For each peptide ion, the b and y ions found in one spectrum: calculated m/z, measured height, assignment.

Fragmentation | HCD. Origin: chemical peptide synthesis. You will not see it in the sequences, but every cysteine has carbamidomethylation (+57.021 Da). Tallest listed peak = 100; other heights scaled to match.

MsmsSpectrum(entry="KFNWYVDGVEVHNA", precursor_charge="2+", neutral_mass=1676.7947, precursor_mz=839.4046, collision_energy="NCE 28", mz_array=[341.157,737.859,794.881,840.385,725.358,1102.516,939.453,1337.652,440.225,1238.584,953.452,569.268,838.425,576.293,390.214,739.356,276.171,1109.542,204.098,1288.596,1010.473,1402.639,619.796,555.274,668.336,669.330,701.823,505.740,644.801], intensity_array=[100,53,47,31,30,30,28,28,26,25,23,20,20,17,15,15,14,12,11,10,7,7,4,3,2,2,2,1,1], assignment=["y3","b12²⁺","b13²⁺","y8","y7","y10","y9","b11","y4","b10","b7","y5","b6","b4","b3","b5","b2","b9","y2","y11","b8","y12","b10²⁺","b9²⁺","y6","b11²⁺","y12²⁺","b8²⁺","y11²⁺"])

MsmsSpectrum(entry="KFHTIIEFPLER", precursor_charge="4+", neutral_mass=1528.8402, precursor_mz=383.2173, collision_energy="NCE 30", mz_array=[417.246,514.298,304.162,435.248,257.653,175.119,508.782,370.726,869.488,627.361,314.184,740.445,413.230,331.187,661.367,903.493], intensity_array=[100,82,71,54,52,32,27,24,20,19,9,8,5,2,2,1], assignment=["y3","y4","y2","b7²⁺","y4²⁺","y1","b8²⁺","b6²⁺","b7","b5","b5²⁺","b6","b3","y5²⁺","y5","y7"])

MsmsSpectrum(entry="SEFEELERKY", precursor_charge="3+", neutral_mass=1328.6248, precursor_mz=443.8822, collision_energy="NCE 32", mz_array=[837.446,708.404,595.320,966.489,217.082,557.282,182.081,466.277,483.748,354.706,419.227,310.176,621.804], intensity_array=[100,54,43,43,38,37,24,21,18,13,12,6,4], assignment=["y6","y5","y4","y7","b2","y8²⁺","y1","y3","y7²⁺","y5²⁺","y6²⁺","y2","y9²⁺"])

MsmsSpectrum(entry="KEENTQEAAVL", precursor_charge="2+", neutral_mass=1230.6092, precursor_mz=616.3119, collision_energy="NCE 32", mz_array=[1001.453,930.416,859.379,430.193,231.170,132.102,465.712,730.337,1100.522,501.230,602.278,365.672,387.187,974.479], intensity_array=[100,38,36,30,27,15,15,15,11,7,6,5,3,3], assignment=["b9","b8","b7","b7²⁺","y2","y1","b8²⁺","b6","b10","b4","b5","b6²⁺","b3","y9"])

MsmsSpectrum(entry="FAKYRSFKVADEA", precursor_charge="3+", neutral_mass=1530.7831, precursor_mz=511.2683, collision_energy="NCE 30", mz_array=[657.354,692.865,599.840,721.875,564.322,593.299,219.113,514.787,632.325,666.372,334.124,377.206,450.740], intensity_array=[100,58,34,27,20,17,13,8,4,4,3,2,2], assignment=["b11²⁺","y12²⁺","b10²⁺","b12²⁺","b9²⁺","y10²⁺","b2","b8²⁺","y6","b5","y3","b6²⁺","b7²⁺"])

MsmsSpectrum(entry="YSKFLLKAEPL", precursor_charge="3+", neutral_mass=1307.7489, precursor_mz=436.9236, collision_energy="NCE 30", mz_array=[229.155,540.808,526.266,752.434,476.287,639.350,251.103,589.334,132.102,557.329,670.413,379.198,930.566,376.721,880.529], intensity_array=[100,82,40,39,36,34,28,28,22,22,15,14,9,5,5], assignment=["y2","b9²⁺","b4","b6","b8²⁺","b5","b2","b10²⁺","y1","y5","y6","b3","y8","b6²⁺","b7"])

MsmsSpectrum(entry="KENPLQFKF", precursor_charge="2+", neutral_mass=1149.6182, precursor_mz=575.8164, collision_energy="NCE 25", mz_array=[857.452,710.383,1022.531,779.445,294.181,893.488,441.250,372.188,166.086,493.277,582.325,985.547,569.308,258.145,355.695,447.248,291.666,390.226,469.241,682.392], intensity_array=[100,54,45,33,31,31,26,23,18,18,18,18,14,6,4,4,3,3,3,3], assignment=["b7","b6","y8","y6","y2","y7","y3","b3","y1","b8²⁺","b5","b8","y4","b2","b6²⁺","y7²⁺","b5²⁺","y6²⁺","b4","y5"])

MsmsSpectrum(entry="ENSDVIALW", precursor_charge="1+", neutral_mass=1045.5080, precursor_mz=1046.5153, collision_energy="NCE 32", mz_array=[446.152,545.220,729.341,244.093,318.181,658.304,205.097,331.125,842.425], intensity_array=[100,87,45,36,35,32,23,15,11], assignment=["b4","b5","b7","b2","y2","b6","y1","b3","b8"])

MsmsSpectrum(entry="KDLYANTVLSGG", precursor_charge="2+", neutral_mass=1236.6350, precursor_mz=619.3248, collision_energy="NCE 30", mz_array=[220.093,905.473,806.404,1018.557,133.061,333.177,403.706,591.314,244.129,705.357,357.213,453.240,520.277,553.298,1105.589,509.782], intensity_array=[100,98,62,56,43,30,29,21,18,15,13,10,10,10,10,4], assignment=["y3","b8","b7","b9","y2","y4","b7²⁺","b5","b2","b6","b3","b8²⁺","b4","b10²⁺","b10","b9²⁺"])

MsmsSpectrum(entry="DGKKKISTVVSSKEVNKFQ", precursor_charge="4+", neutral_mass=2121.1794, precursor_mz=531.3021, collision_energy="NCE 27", mz_array=[583.314,147.076,479.290,533.780,496.619,528.824,536.283,632.848,294.145,335.716,635.351,659.377,726.888,764.394], intensity_array=[100,60,60,60,40,40,40,40,20,20,20,20,20,20], assignment=["y10²⁺","y1","b9²⁺","y9²⁺","b14³⁺","b10²⁺","y4","y11²⁺","y2","b6²⁺","y5","b18³⁺","y13²⁺","y6"])

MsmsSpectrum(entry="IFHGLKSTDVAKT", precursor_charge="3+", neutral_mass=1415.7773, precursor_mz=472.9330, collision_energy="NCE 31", mz_array=[578.820,120.066,248.160,398.219,510.290,455.240,568.324,652.354,261.160,319.198,533.293,721.373,418.266,500.267,634.341,585.319,549.801,849.468,1169.631,425.237,348.713,696.419,999.526,1019.573,392.229,649.367,361.190,442.753,1098.594,962.552,481.779], intensity_array=[100,97,55,53,47,46,30,29,26,26,26,26,25,24,15,14,13,10,10,9,8,8,8,8,6,6,5,5,5,3,2], assignment=["y11²⁺","y1","y2","b3","y10²⁺","b4","b5","y12²⁺","b2","y3","y5","y7","y4","b9²⁺","y6","b11²⁺","b10²⁺","y8","b11","y8²⁺","b6²⁺","b6","b9","y10","b7²⁺","b12²⁺","y7²⁺","b8²⁺","b10","y9","y9²⁺"])

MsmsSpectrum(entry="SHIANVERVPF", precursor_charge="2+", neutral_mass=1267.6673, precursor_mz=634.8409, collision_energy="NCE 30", mz_array=[225.098,931.500,338.182,1044.584,263.139,860.462,1006.543,454.241,503.775,409.219,647.351,591.325,746.420,518.309,907.474,523.262,552.301,622.331,166.086,362.207,751.373], intensity_array=[100,63,45,45,31,21,14,12,12,10,9,8,7,5,5,4,4,3,2,1,1], assignment=["b2","y8","b3","y9","y2","y7","b9","b8²⁺","b9²⁺","b4","y5","y10²⁺","y6","y4","b8","b5","b10²⁺","b6","y1","y3","b7"])